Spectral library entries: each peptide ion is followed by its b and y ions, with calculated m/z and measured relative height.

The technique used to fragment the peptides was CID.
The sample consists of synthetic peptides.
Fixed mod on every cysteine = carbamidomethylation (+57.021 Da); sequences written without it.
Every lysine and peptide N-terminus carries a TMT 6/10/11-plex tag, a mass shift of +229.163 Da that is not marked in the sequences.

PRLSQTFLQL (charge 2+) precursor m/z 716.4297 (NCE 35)
```text
260.16;0.010 y2
373.24;0.010 y3
456.78;0.050 b6^2
530.31;0.150 b7^2
586.85;0.380 b8^2
596.41;0.020 b3
650.88;1.000 b9^2
683.44;0.020 b4
811.50;0.030 b5
912.55;0.030 b6
1059.61;0.080 b7
1172.70;0.160 b8
```

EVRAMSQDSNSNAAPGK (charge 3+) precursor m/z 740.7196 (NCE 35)
```text
265.68;0.032 y3^2
359.21;0.032 b1
376.28;0.097 y1
433.30;0.032 y2
530.35;0.742 y3
537.79;0.032 y9^2
573.79;0.516 b8^2
601.39;0.194 y4
614.38;0.032 b3
617.31;0.065 b9^2
672.42;0.129 y5
674.33;0.129 b10^2
768.37;0.097 y13^2
774.87;0.323 b12^2
786.47;0.032 y6
810.39;0.548 b13^2
845.90;1.000 b14^2
873.50;0.065 y7
881.94;0.065 y15^2
931.47;0.065 y16^2
987.54;0.032 y8
1031.55;0.194 b7
1074.57;0.129 y9
```

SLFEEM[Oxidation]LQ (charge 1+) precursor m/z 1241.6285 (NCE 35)
```text
430.29;0.070 b2
577.35;0.140 b3
706.40;0.350 b4
835.44;0.580 b5
982.48;0.420 b6
1095.56;1.000 b7
```

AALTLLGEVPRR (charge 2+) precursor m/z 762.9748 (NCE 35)
```text
301.21;0.180 b1
331.22;0.020 y2
372.24;0.250 b2
413.75;0.020 y7^2
428.27;0.140 y3
470.29;0.010 y8^2
485.33;0.270 b3
520.81;0.020 y9^2
527.34;0.460 y4
577.36;0.040 y10^2
586.38;0.280 b4
612.87;0.080 y11^2
656.38;0.070 y5
675.92;0.470 b11^2
699.46;0.480 b5
713.41;0.270 y6
812.54;0.390 b6
826.49;0.120 y7
869.57;0.200 b7
939.57;0.110 y8
998.61;0.990 b8
1040.62;0.120 y9
1097.68;0.560 b9
1153.71;0.060 y10
1194.73;0.020 b10
1224.74;0.050 y11
1350.83;1.000 b11
```

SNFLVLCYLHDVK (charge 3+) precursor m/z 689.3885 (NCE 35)
```text
317.20;0.030 b1
364.22;0.480 y4^2
376.28;0.660 y1
420.76;0.150 y5^2
431.25;0.050 b2
475.34;0.810 y2
502.29;0.090 y6^2
578.31;0.290 b3
582.31;0.180 y7^2
590.37;0.970 y3
638.85;0.160 y8^2
727.43;1.000 y4
738.90;0.390 b10^2
744.93;0.020 y10^2
790.47;0.530 b5
796.41;0.780 b11^2
818.46;0.060 y11^2
840.51;0.240 y5
845.94;0.220 b12^2
875.48;0.060 y12^2
903.55;0.320 b6
1003.58;0.130 y6
1063.58;0.200 b7
1163.61;0.070 y7
1226.64;0.150 b8
1276.69;0.010 y8
1339.73;0.310 b9
```

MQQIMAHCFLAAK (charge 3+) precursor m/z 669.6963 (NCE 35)
```text
316.22;0.020 y4^2
361.21;0.020 b1
376.28;0.500 y1
447.31;0.490 y2
469.77;0.030 y6^2
489.27;0.150 b2
518.35;0.870 y3
535.28;0.370 b7^2
538.30;0.230 y7^2
573.82;0.120 y8^2
615.29;0.990 b8^2
617.33;0.270 b3
631.43;0.660 y4
639.34;0.130 y9^2
688.83;0.820 b9^2
695.88;0.020 y10^2
730.41;0.190 b4
745.37;1.000 b10^2
759.91;0.210 y11^2
778.50;0.620 y5
780.89;0.420 b11^2
816.41;0.330 b12^2
823.94;0.030 y12^2
861.45;0.310 b5
932.49;0.540 b6
938.53;0.410 y6
1069.55;0.130 b7
1075.59;0.040 y7
1146.63;0.010 y8
```

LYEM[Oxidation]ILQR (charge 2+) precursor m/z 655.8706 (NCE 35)
```text
303.18;0.130 y2
343.25;0.650 b1
416.26;0.200 y3
484.75;0.020 y7^2
506.32;0.390 b2
529.35;0.260 y4
635.36;1.000 b3
676.38;0.420 y5
782.40;0.350 b4
805.42;0.180 y6
895.48;0.590 b5
968.49;0.750 y7
1008.56;0.460 b6
1136.62;0.500 b7
```

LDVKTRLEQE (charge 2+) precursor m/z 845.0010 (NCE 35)
```text
343.25;0.090 b1
458.28;0.480 b2
508.33;0.010 b5^2
518.25;0.010 y4
557.35;0.060 b3
566.83;0.040 y7^2
586.38;0.200 b6^2
616.36;0.870 y8^2
642.92;0.110 b7^2
673.88;0.100 y9^2
674.35;0.090 y5
707.45;0.580 b8^2
771.47;1.000 b9^2
775.39;0.110 y6
914.61;0.070 b4
1015.66;0.020 b5
1132.65;0.110 y7
1171.76;0.030 b6
1231.72;0.440 y8
1346.75;0.150 y9
1413.88;0.020 b8
```